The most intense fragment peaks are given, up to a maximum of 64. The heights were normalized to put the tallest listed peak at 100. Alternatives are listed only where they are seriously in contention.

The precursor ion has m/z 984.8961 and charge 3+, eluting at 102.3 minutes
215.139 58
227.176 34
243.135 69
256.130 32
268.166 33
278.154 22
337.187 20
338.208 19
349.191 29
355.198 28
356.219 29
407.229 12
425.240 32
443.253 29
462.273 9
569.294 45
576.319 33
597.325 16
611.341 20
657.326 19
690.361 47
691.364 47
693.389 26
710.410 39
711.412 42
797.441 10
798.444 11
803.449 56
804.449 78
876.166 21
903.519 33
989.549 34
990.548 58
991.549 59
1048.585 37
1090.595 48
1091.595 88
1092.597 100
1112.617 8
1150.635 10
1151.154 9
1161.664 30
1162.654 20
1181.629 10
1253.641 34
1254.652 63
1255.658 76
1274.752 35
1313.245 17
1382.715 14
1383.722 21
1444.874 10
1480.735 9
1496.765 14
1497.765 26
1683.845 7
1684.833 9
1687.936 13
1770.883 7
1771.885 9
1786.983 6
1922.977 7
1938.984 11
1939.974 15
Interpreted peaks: 1048.585 -> y8; 1161.664 -> y9; 1274.752 -> y10; 1444.874 -> y12; 1687.936 -> y14; 1786.983 -> y15; 1313.245 -> y23^2+; 227.176 -> b2
Possible identities:
#1 LITPQTLNLTAVNEAVLIENLEIFRK [0.90]
Calculated monoisotopic mass: 2951.6696 Da
Precursor mass error: -1.0 ppm
Precursor neutral mass: 2951.666 Da
Residues whose order the peaks leave open: P4-A11, N13-E14, A15-V16, E19-K26

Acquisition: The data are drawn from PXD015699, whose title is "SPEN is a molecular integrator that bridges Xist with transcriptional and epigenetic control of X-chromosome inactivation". This one is from Mus musculus. Experimental condition: material: nuclear extract; extract: GFP-trap immunoprecipitate. Protein digestion was performed with trypsin. For these measurements the instrument was Q Exactive HF-X and fragmentation was done by HCD.